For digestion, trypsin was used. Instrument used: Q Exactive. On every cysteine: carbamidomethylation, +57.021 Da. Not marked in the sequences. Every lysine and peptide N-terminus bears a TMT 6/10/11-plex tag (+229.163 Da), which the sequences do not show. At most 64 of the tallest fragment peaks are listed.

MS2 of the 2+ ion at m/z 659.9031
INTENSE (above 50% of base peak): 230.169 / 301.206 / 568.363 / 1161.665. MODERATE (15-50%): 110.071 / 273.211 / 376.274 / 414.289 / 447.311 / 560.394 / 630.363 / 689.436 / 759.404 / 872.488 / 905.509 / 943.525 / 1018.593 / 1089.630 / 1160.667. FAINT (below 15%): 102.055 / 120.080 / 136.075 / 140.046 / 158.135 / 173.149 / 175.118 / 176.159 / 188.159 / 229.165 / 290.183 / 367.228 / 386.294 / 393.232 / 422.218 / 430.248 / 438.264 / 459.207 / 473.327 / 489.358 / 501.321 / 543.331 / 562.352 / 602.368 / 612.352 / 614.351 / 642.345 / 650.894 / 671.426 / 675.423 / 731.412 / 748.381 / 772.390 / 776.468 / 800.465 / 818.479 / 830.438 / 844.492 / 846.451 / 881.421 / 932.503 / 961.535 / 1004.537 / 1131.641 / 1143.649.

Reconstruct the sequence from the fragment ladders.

Precursor m/z 659.9031 at 2+ works out to 1317.792 Da neutral mass.

y series, read from the C-terminus, starting from water plus a proton (19.018):
y1 376.274: +357.256 = K(+229.16)
y2 447.311: +71.037 = A
y3 560.394: +113.083 = L/I
y4 689.436: +129.042 = E
y5 818.479: +129.043 = E
y6 905.509: +87.030 = S
y7 1018.593: +113.084 = L/I
Mass difference, last y ion to MH+: 300.21 = A with the terminal +229.16

From a start of one proton (1.007), the b ions read from the N-terminal end:
b1 301.206: +300.199 = A with the terminal +229.16
b2 414.289: +113.083 = L/I
b3 501.321: +87.032 = S
b4 630.363: +129.042 = E
b5 759.404: +129.041 = E
b6 872.488: +113.084 = L/I
b7 943.525: +71.037 = A
From the end of the b ladder to the whole peptide (MH+, less water): 357.26 = K(+229.16)

Peptide matched to the spectrum: ALSEELAK, computed mass 1317.791 Da. Caveat: nothing in these steps tells L from I.

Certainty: almost certain
Ions assigned: 230.17 cleaved tag, 301.21 b(1), 376.27 y(1), 759.40 b(5), 905.51 y(6), 414.29 b(2), 447.31 y(2), 872.49 b(6), 273.21 a(1), 560.39 y(3), 1018.59 y(7), 943.53 b(7), 630.36 b(4), 689.44 y(4), 501.32 b(3), 650.89 parent-H2O 2+, 818.48 y(5), 386.29 a(2), 731.41 a(5), 602.37 a(4), 844.49 a(6), 473.33 a(3), 102.06 imm(E), 800.47 y(5)-H2O, 671.43 y(4)-H2O, 612.35 b(4)-H2O, 459.21 int(LSEE)